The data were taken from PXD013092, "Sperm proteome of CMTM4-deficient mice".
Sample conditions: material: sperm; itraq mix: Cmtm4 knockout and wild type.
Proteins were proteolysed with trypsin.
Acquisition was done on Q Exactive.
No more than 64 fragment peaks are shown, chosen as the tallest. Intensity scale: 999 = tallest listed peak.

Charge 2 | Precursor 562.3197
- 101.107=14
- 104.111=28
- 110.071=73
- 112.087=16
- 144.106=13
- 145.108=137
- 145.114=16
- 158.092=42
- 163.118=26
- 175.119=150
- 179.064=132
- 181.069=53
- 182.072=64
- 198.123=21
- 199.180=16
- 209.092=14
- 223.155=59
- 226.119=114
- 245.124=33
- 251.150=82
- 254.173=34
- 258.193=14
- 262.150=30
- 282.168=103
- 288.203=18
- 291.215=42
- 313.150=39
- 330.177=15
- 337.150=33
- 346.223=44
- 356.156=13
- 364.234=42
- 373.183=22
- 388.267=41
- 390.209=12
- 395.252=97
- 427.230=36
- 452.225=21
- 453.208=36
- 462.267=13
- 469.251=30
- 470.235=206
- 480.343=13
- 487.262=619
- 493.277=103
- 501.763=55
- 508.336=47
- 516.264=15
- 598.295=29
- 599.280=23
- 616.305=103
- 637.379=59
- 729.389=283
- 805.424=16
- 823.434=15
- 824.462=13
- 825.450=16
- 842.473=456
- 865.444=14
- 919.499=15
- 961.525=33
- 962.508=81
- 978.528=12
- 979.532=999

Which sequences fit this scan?
[+144.1021]-HLIEPQSR 99%

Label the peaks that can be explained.
110.07  immonium H
112.09  immonium R-NH3
145.11  whole tag
158.09  y1-NH3
175.12  y1
198.12  int. PQ-CO
226.12  int. PQ
245.12  y2-NH3
254.17  a1
262.15  y2
282.17  b1
313.15  int. PQS
373.18  y3-NH3
390.21  y3
395.25  b2
469.25  y4-H2O
470.24  y4-NH3
480.34  a3
487.26  y4
508.34  b3
598.30  y5-H2O
599.28  y5-NH3
616.31  y5
637.38  b4
729.39  y6
824.46  y7-H2O
825.45  y7-NH3
842.47  y7

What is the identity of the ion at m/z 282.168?
The peak at m/z 282.168 belongs to b1, i.e. the first residue (H), charge 1+.